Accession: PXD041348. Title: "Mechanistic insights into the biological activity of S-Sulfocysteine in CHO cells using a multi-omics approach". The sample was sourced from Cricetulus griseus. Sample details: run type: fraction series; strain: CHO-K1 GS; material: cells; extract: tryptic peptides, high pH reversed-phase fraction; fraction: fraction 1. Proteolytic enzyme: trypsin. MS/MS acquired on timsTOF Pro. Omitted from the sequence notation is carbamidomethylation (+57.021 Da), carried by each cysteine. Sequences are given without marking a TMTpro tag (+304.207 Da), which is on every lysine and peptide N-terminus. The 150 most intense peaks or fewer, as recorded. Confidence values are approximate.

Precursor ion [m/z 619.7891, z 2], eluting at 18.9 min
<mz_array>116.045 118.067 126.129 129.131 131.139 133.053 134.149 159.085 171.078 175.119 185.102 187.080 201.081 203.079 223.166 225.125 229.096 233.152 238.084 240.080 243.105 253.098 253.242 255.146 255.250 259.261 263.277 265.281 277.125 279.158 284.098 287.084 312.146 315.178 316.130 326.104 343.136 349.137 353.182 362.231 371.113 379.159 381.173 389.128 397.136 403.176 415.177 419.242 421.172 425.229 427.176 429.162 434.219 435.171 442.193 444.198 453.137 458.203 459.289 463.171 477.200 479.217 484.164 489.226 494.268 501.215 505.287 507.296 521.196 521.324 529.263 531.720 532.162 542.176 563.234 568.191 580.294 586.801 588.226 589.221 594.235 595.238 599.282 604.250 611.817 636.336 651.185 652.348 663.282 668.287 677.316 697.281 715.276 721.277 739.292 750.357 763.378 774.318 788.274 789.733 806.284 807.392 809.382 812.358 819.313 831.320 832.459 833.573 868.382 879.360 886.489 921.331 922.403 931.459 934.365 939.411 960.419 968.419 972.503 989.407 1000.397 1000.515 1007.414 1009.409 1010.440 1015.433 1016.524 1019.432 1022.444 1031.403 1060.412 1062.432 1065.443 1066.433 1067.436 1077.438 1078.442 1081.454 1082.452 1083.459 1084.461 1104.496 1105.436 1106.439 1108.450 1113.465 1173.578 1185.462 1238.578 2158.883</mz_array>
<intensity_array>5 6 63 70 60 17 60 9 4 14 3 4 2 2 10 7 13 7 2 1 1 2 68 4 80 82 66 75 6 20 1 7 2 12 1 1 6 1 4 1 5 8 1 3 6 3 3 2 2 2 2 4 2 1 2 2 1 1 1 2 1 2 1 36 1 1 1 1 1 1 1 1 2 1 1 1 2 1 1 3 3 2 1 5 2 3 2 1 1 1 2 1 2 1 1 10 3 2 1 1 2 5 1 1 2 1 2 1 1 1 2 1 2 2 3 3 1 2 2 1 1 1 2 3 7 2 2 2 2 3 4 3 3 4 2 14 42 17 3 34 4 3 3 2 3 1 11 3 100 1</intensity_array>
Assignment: GGSEDGCPR
Confidence in the match: probable, 90%
Also possible: none close
Modifications: only the fixed ones
Elemental formula: C42[13C]7H80N14[15N]2O19S
Error: -3.7 ppm
Intensity explained: 34%
Bonds covered: 5 of 8
Order not shown by the fragments: G2-E4, C7-P8
Ions assigned: parent (1238.578); reporter (129.131); reporter (126.129); reporter (134.149); reporter (131.139); y4 (489.226); y1 (175.119); b5 (750.357); y5 (604.250); b6 (807.392); y2-NH3 (255.146); y3-NH3 (415.177); y6-H2O (715.276); b1 (362.231)